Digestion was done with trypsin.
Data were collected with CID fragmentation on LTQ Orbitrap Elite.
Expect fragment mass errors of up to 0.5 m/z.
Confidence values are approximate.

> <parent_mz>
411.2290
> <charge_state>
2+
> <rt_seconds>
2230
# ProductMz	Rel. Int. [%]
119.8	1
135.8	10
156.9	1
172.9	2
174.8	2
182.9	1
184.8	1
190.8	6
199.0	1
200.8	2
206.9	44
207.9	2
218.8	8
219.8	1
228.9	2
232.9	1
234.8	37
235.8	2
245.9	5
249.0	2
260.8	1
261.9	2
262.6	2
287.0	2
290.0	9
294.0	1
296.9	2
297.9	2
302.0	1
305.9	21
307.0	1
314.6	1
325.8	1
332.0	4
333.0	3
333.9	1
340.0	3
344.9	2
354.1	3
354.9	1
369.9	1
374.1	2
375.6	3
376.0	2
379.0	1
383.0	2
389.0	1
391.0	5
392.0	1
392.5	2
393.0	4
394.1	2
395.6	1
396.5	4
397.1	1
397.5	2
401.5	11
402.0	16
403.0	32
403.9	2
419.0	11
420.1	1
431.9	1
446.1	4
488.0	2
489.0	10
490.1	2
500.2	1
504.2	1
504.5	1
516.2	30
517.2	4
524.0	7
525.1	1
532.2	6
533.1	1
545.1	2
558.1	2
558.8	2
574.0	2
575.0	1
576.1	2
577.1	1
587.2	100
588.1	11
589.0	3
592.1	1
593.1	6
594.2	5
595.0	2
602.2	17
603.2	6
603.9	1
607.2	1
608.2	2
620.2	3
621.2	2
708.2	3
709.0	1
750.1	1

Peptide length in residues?
It contains 7 residues.

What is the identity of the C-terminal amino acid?
Arginine, i.e. R.

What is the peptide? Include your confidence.
1) AYALLDR 95%

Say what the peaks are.
mz,ion
135.8,Imm-Y
174.8,y1
206.9,a2
234.8,b2
290.0,y2
305.9,b3
375.6,y6^2
402.0,parent-H2O^2
403.0,y3
403.9,y3+i
419.0,b4
420.1,b4+i
516.2,y4
517.2,y4+i
532.2,b5
533.1,b5+i
587.2,y5
588.1,y5+i

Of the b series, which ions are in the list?
b2, b3, b4 and b5.

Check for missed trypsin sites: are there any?
No missed sites.

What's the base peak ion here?
m/z 587.2 represents y5, namely the last 5 residues (ALLDR), charge 1+.

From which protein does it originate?
Phosphoribosylamine--glycine ligase (purD, A0A7W9ZNT2, Rhizobium leguminosarum), residues 395 to 401; it is shared, with other genes numbering 2.